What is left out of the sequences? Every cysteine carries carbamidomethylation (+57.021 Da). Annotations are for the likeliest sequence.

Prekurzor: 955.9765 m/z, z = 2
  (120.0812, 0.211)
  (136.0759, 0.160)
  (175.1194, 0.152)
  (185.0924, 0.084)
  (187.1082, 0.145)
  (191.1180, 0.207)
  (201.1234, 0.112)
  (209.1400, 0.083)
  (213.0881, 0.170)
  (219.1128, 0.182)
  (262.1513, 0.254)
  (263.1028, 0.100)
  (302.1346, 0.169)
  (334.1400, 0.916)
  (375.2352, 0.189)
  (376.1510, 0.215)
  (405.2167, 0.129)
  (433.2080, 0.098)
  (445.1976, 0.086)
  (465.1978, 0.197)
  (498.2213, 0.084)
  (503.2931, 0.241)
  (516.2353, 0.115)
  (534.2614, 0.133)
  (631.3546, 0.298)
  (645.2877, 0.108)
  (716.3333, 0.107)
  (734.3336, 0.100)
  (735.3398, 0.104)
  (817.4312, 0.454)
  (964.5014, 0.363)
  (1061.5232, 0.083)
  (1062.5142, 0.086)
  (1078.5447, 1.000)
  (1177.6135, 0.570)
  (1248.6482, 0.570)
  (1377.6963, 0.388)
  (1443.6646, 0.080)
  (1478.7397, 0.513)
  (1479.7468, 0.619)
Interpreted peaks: 175.1194 -> y1, 262.1513 -> y2, 375.2352 -> y3, 503.2931 -> y4, 631.3546 -> y5, 817.4312 -> y6, 964.5014 -> y7, 1078.5447 -> y8, 1177.6135 -> y9, 1248.6482 -> y10, 1377.6963 -> y11, 1478.7397 -> y12, 219.1128 -> b2, 334.1400 -> b3, 433.2080 -> b4, 534.2614 -> b5, 734.3336 -> b7, 1061.5232 -> y8-NH3, 645.2877 -> b6-H2O, 191.1180 -> a2, 405.2167 -> a4, 201.1234 -> VT internal, 263.1028 -> FD internal, 302.1346 -> TEA internal, 120.0812 -> immonium F, 1479.7468 -> y12 isotope
Proposed sequence: AFDVTEAVNFWQQLSR (99%)
Chemical formula: C87H127N23O26 | Theoretical neutral mass: 1909.9323 Da | Precursor mass error: +3.2 ppm | Matched intensity: 83% | Bond coverage: 14 of 15 | Measured neutral mass: 1909.938 Da | Stretches of unproven order: A1-F2

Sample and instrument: The sample under study is from Homo sapiens. Proteins were digested with trypsin. Fragmentation | HCD.